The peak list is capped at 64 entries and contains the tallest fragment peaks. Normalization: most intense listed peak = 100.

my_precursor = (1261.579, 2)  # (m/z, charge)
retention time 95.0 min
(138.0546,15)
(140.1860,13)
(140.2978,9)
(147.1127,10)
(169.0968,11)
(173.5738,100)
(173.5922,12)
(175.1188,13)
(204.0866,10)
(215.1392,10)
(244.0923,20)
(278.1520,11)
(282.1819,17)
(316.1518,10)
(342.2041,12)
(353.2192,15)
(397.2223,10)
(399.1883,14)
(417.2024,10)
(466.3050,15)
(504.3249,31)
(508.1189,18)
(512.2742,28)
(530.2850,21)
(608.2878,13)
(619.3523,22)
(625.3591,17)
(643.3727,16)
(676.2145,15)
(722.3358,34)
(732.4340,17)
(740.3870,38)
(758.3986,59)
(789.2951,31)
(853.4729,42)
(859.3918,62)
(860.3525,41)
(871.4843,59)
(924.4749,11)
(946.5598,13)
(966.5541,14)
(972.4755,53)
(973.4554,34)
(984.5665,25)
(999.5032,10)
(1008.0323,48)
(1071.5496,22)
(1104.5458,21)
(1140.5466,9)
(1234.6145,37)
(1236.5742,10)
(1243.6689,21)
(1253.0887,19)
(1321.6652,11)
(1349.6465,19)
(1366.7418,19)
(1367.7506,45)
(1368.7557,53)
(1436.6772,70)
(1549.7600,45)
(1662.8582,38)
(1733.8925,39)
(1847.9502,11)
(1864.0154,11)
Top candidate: NEC[Methylthio]DPALALLSDYVLHNSNTMR
Probability: 0.99
Elemental formula: C105H168N30O36S3; Theoretical neutral mass: 2521.1400 Da; Matched intensity: 44%; Backbone bonds with an ion: 15 of 21; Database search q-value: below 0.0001; Neutral mass: 2521.143 Da; Order taken from the database: N1-E2, C3-D4, P5-A6, S18-M21
Identified fragments: y1 = 175.12 | y5 = 608.29 | y6 = 722.34 | y7 = 859.39 | y8 = 972.48 | y9 = 1071.55 | y10 = 1234.61 | y11 = 1349.65 | y12 = 1436.68 | y13 = 1549.76 | y14 = 1662.86 | y15 = 1733.89 | y18++ = 1008.03 | b2 = 244.09 | b4 = 508.12 | b6 = 676.21 | b7 = 789.30 | b8 = 860.35 | y18-NH3++ = 999.50 | p-NH3++ = 1253.09 | int PAL = 282.18 | int LSD = 316.15 | int PALA = 353.22 | int PALAL = 466.31

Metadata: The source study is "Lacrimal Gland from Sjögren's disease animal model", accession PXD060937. The sample originates from Mus musculus. The sample: material: lacrimal gland; strain: BALB/c; health: healthy control; time: 38 weeks of age; extract: urea lysate, S-Trap tryptic digest. Cleavage enzyme: trypsin. Fragment spectra were generated by HCD and measured on Orbitrap Fusion ETD.